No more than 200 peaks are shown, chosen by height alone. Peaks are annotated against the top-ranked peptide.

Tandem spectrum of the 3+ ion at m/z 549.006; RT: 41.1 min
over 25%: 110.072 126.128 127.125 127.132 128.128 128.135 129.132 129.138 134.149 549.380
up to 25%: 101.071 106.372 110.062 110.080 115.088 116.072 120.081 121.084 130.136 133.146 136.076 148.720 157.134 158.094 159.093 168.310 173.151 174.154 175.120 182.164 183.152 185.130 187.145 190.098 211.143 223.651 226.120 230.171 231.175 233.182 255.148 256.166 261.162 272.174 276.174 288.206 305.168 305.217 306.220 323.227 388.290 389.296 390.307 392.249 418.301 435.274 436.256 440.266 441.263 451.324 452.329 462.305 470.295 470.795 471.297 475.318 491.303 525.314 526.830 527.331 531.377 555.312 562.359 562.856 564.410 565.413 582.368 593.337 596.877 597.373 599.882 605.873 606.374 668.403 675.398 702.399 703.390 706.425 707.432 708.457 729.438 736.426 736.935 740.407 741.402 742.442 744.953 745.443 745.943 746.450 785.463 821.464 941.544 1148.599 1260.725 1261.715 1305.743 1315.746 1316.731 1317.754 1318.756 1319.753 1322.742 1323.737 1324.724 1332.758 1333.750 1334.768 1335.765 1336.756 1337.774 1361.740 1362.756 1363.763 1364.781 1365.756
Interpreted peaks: 175.120 = y1; 435.274 = y3; 593.337 = y5; 706.425 = y6; 821.464 = y7; 392.249 = b1; 470.295 = b3(2+); 526.830 = b4(2+); 562.359 = b5(2+); 605.873 = b6(2+); 158.094 = y1-17; 305.168 = y2-17; 596.877 = b6-18(2+); 120.081 = immonium F; 305.217 = cleaved tag; 126.128 = reporter; 127.125 = reporter; 127.132 = reporter; 128.128 = reporter; 128.135 = reporter; 129.132 = reporter; 129.138 = reporter; 130.136 = reporter; 133.146 = reporter; 134.149 = reporter; 121.084 = immonium F+i; 306.220 = cleaved tag+i; 470.795 = b3(2+)+i; 471.297 = b3(2+)+2i; 527.331 = b4(2+)+i; 562.856 = b5(2+)+i; 606.374 = b6(2+)+i; 707.432 = y6+i
Peptide candidates:
- (tmtpro)-SK(tmtpro)DIASLFR	high
Formula: C62[13C]14H127N15[15N]4O20
Calculated monoisotopic mass: 1643.9856 Da
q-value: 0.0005
Protein match: Phosphoinositide 3-kinase regulatory subunit 4 (Pik3r4, Q8VD65)
Location: 735-743
Neutral mass: 1643.996 Da

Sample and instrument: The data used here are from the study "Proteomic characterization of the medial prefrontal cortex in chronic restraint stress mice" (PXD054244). Sample: Mus musculus. Recorded for this sample: material: medial prefrontal cortex. Protease used: trypsin. MS instrument: Orbitrap Fusion Lumos.